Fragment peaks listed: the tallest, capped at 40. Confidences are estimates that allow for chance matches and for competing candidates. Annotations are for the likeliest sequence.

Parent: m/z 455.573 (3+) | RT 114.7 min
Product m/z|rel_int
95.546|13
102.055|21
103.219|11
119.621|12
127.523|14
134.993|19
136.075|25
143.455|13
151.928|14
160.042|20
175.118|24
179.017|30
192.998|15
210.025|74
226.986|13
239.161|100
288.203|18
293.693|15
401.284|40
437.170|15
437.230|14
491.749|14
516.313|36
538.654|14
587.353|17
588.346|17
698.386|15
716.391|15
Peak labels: 175.118 y1 +R, 288.203 y2 +L, 401.284 y3 +I, 516.313 y4 +D, 587.353 y5 +A, 716.391 y6 +E, 698.386 y6-H2O, 102.055 immonium E, 136.075 immonium Y
Suggested sequence: VSDAYLEADILR
Match probability: 0.99
Other possibilities: none
Formula: C60H97N15O21; Monoisotopic mass: 1363.6983 Da; Explained intensity: 33%; Cleavages seen: 6 of 11; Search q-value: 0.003; Observed mass: 1363.697 Da; Order not fixed by the main ion series: V1-L6

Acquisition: The study covers Leishmania tarentolae and Trypanosoma cruzi cruzi. Cryo-EM study of mitoribosomes purified from the kinetoplastid parasites Leishmania tarentolae and Trypanosoma cruzi. Proteomics of the purified mitoribosome samples identifies their protein composition. The two species are analysed separately, without a treatment comparison. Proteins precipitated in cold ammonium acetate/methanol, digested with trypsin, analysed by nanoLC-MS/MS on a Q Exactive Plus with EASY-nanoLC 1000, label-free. The digesting enzyme was trypsin.